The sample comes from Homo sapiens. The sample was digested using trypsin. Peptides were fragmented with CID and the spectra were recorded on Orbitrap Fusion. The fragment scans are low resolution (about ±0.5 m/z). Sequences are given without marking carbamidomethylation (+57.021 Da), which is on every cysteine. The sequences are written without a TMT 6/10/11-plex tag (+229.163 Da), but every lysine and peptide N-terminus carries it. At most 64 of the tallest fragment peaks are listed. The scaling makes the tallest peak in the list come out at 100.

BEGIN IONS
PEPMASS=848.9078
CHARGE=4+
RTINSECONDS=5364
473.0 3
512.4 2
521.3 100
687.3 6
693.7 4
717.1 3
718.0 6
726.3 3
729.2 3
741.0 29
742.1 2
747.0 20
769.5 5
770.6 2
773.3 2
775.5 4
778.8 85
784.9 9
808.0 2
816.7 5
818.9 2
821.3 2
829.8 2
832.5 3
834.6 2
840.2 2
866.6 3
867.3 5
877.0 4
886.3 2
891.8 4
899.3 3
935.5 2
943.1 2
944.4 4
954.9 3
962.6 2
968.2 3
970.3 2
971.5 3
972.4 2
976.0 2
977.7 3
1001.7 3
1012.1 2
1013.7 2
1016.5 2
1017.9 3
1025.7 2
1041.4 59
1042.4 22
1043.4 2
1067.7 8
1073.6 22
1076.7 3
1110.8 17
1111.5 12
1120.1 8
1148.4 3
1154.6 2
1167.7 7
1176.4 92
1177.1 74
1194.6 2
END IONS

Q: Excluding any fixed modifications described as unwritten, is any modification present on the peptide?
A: None to report.

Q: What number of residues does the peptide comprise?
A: It has 28 residues.

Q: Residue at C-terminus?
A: R, that is, arginine.

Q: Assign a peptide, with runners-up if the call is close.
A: {"CAVCEAPAQAVAVHSQDQSIPPCPQTWR": 0.99}

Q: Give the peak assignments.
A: 687.3 y5; 944.4 y7; 1041.4 y8; 521.3 y8 2+; 1154.6 y9; 778.8 b13 2+; 1120.1 b19 2+; 1176.4 b20 2+; 1067.7 b18-H2O 2+; 1111.5 b19-NH3 2+ or b19-H2O 2+; 1042.4 y8 iso1

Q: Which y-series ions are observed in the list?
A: y5, y7, y8 and y9.

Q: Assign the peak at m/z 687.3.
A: The signal at m/z 687.3 corresponds to y5, namely the last 5 residues (PQTWR), charge 1+.